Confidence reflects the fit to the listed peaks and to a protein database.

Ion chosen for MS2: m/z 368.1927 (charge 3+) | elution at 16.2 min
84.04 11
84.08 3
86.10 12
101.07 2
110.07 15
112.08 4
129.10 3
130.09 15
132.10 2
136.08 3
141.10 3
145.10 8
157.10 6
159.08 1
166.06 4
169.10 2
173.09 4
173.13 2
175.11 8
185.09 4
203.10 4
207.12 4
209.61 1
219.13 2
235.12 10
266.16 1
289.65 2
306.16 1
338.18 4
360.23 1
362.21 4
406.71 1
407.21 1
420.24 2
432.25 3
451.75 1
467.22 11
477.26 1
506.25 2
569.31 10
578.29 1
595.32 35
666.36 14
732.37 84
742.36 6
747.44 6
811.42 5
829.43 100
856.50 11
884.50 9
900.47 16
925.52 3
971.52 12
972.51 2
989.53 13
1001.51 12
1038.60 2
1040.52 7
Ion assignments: {"84.08": "imm. K-NH3", "110.07": "imm. H", "136.08": "imm. Y", "141.10": "internal-AP-CO", "145.10": "internal-TA-CO", "169.10": "internal-AP", "173.09": "internal-TA", "175.11": "a(2)", "185.09": "b(2)-H2O", "203.10": "b(2)", "207.12": "internal-PH-CO", "235.12": "internal-PH", "266.16": "internal-HK", "289.65": "y(4)-NH3++", "306.16": "internal-APH", "338.18": "y(2)", "467.22": "y(3)", "578.29": "y(4)-NH3", "595.32": "y(4)", "732.37": "y(5)", "811.42": "y(6)-H2O", "829.43": "y(6)", "900.47": "y(7)", "1001.51": "y(8)"}
Suggested sequence: TTAPHKERY
Certainty: 99%
Close rivals: none in contention
Share of listed intensity explained: 66%

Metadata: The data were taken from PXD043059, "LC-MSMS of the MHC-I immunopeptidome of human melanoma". The sample under study is from Homo sapiens. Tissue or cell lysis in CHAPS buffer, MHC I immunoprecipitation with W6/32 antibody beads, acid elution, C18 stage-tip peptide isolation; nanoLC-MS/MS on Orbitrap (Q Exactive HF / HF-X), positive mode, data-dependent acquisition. Conditions of this sample: extract: MHC class I immunoprecipitated peptides. Digestion: none; peptides measured without protease treatment.